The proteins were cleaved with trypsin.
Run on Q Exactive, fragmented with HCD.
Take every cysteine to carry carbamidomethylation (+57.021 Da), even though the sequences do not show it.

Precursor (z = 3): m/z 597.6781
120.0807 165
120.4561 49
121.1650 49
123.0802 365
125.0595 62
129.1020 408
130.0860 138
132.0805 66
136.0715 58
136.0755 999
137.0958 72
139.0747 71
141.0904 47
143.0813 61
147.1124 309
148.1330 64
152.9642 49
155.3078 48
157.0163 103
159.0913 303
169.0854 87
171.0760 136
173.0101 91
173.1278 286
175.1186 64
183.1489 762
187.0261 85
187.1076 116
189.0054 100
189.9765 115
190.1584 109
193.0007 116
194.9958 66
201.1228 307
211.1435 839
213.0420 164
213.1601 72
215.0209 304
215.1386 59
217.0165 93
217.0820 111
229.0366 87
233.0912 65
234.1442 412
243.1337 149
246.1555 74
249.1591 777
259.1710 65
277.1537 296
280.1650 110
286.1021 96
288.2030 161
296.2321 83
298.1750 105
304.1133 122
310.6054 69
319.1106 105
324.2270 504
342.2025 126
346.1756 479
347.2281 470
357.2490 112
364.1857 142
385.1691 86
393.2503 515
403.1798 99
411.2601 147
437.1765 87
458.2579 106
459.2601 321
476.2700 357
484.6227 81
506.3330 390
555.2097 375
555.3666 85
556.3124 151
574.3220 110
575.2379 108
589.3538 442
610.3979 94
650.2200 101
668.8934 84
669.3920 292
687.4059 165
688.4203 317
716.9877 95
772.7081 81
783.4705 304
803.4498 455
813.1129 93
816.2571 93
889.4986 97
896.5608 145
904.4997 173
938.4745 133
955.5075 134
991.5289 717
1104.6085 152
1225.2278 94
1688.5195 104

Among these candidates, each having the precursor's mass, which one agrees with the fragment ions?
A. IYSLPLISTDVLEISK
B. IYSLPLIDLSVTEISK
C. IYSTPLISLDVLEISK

(A)
Matches among the b and y ions: 14 for A, 10 for B and 9 for C.

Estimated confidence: 0.99
Fragment matches: Imm-Y 136.0755, a2 249.1591, y9 991.5289, internal LPL 324.2270, b3-H2O 346.1756, y3 347.2281, y7 803.4498, y5 589.3538, y2 234.1442, y1-H2O 129.1020, y4 476.2700, b4-H2O 459.2601, y6 688.4203, y1 147.1124, b2 277.1537, b6-H2O 669.3920, y8 904.4997, b6 687.4059, y10 1104.6085, b5-H2O 556.3124, internal SLPL 411.2601, b3 364.1857, y1-NH3 130.0860, internal VLE 342.2025, internal STD 304.1133, internal SLP-H2O 280.1650, b5 574.3220, y4-H2O 458.2579, internal SLP 298.1750, internal STDV 403.1798, internal STD-H2O 286.1021